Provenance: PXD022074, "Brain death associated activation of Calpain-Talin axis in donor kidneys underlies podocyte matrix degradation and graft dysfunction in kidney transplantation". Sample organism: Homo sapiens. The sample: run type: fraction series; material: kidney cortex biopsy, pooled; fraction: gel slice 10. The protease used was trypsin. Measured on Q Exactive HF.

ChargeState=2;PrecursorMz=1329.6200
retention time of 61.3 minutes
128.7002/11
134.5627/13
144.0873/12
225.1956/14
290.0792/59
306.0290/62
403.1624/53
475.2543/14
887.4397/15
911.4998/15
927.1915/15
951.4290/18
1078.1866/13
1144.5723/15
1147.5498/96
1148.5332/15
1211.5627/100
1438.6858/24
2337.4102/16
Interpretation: C(cam)ELSSSVQTDINLPYLTM(ox)DSSGPK 0.90
Molecular formula: C111H180N28O43S2
Calculated monoisotopic mass: 2657.2200 Da
Mass error: +2.0 ppm
Bonds covered: 6 of 23
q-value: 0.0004
Organism: Homo sapiens
Matched peaks: 290.0792 (b2); 403.1624 (b3); 475.2543 (y5); 887.4397 (y9-CH4SO); 951.4290 (y9); 1211.5627 (y11); 1438.6858 (y13)